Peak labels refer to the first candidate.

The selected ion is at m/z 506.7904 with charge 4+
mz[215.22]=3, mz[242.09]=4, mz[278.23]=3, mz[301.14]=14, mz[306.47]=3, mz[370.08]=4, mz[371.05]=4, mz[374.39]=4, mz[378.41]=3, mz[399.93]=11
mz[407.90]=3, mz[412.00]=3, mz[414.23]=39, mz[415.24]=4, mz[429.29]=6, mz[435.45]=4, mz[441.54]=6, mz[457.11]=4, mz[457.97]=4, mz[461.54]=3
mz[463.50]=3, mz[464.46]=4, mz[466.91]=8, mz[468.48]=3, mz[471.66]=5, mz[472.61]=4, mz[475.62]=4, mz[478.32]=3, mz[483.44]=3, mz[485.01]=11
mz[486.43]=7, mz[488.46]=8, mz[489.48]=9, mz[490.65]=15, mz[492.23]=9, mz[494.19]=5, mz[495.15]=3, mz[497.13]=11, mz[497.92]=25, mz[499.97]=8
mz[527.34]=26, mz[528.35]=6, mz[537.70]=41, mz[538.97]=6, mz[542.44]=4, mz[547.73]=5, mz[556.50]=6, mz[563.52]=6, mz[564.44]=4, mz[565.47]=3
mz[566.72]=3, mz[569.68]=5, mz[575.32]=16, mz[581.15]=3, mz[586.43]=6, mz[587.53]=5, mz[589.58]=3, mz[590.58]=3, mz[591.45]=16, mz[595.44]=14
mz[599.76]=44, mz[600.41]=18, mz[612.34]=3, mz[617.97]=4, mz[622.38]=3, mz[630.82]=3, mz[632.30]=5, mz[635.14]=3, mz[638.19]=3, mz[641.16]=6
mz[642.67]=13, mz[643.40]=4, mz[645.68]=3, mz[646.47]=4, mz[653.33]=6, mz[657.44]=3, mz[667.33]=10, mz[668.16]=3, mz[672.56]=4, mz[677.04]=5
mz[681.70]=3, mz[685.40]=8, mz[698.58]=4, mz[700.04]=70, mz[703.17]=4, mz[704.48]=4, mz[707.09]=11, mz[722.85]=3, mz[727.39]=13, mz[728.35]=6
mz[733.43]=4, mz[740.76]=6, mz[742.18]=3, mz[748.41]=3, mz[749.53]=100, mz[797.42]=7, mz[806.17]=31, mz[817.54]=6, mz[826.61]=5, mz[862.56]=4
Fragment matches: 301.14 [y3 +PGK] | 414.23 [y4 +I] | 527.34 [y5 +I] | 492.23 [y9^2] | 599.76 [y11^2 +SE] | 707.09 [y13^2 +DV] | 612.34 [b5] | 727.39 [b6 +D] | 642.67 [b11^2] | 700.04 [b12^2 +N] | 749.53 [b13^2 +V] | 806.17 [b14^2 +I] | 537.70 [b14^3] | 575.32 [b15^3 +I] | 595.44 [b5-NH3 or y16^3] | 415.24 [y4+i] | 528.35 [y5+i] | 728.35 [b6+i]
Ranked matches: {"KLQLEDVSENKNVIIPGK": "almost certain, 99%"}
Monoisotopic mass: 2023.1314 Da
Mass error: +0.6 ppm
Explained intensity: 51%
Order not fixed by the main ion series: K1-E5, S8-E9, N10-K11, P16-K18

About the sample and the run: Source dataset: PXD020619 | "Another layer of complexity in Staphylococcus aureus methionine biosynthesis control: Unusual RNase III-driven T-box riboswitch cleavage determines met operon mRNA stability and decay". Organism of origin: Staphylococcus aureus subsp. aureus str. Newman. Digestion: trypsin. Fragmentation used: CID. Fragment tolerance: 0.5 m/z.